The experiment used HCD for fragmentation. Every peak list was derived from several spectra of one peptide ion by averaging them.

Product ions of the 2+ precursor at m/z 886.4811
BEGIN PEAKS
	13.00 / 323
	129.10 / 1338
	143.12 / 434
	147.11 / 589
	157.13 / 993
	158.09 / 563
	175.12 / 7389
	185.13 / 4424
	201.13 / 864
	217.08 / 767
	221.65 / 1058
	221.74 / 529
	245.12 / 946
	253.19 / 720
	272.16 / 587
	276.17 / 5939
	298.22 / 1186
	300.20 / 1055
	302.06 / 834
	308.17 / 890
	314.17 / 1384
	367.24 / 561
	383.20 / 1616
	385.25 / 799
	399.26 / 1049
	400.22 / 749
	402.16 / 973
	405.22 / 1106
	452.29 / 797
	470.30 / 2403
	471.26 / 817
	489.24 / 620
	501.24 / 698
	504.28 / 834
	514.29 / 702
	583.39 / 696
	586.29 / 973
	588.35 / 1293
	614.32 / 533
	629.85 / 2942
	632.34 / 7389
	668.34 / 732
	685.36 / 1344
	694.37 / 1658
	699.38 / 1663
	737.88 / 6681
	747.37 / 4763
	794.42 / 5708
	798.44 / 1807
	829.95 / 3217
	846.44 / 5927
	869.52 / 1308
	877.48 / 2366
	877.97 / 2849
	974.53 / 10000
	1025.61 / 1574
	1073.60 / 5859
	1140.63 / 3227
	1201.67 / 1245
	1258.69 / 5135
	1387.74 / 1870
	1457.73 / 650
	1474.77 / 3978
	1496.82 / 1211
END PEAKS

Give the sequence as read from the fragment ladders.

The precursor has m/z 886.4811 and charge 2+, which gives a neutral mass of 1770.948 Da.

y ladder, starting at 19.018 for water plus a proton, read from the C-terminus:
y1 175.12: +156.10 = R
y2 276.17: +101.05 = T
y3 405.22: +129.05 = E
y4 504.28: +99.06 = V
y ion 632.34: +128.06 = possibly Q, or A + G
y ion 747.37: +115.03 = D
y ion 846.44: +99.07 = V
y ion 974.53: +128.09 = K
y ion 1073.60: +99.07 = V
y ion 1201.67: +128.07 = Q
y ion 1258.69: +57.02 = G
y ion 1387.74: +129.05 = E
y ion 1474.77: +87.03 = S
Mass difference, last y ion to MH+: 297.18 = a gap that this step does not resolve

Start at 1.007 (a proton) and follow the b series from the N-terminus:
b2 185.13: +184.12 = possibly A + L/I
b3 298.22: +113.09 = L/I
b4 385.25: +87.03 = S
b5 514.29: +129.04 = E
b7 699.38: +185.09 = possibly A + N, or G + Q
b8 798.44: +99.06 = V
b10 1025.61: +227.17 = possibly K + V
b11 1140.63: +115.02 = D

These steps get as far as {184.12}LSEGQVKVD{128.06}VETR, leaving the gaps open. I and L are not distinguished.

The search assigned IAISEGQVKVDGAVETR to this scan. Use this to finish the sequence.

IA weighs 184.121, for the gap of 184.12.
GA weighs 128.059, for the gap of 128.06.
Its calculated mass is 1770.948 Da, and the precursor gives 1770.948.

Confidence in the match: very strong
Peak assignments:
974.53  y9
175.12  y1
632.34  y6
737.88  y14^2
276.17  y2
846.44  y8
1073.60  y10
794.42  y15^2
1258.69  y12
747.37  y7
185.13  b2
1474.77  y14
1140.63  b11
829.95  y16^2
629.85  y12^2
877.97  p-17^2
877.48  p-18^2
1387.74  y13
798.44  b8
699.38  b7
694.37  y13^2
1025.61  b10
685.36  y13-18^2
1201.67  y11
1496.82  b15
298.22  b3
405.22  y3
157.13  a2
402.16  internal-SEGQ
201.13  internal-IS
504.28  y4
385.25  b4
217.08  internal-SE
400.22  internal-KVDG
514.29  b5
1457.73  y14-17
272.16  internal-AIS
158.09  y1-17
367.24  b4-18
614.32  y6-18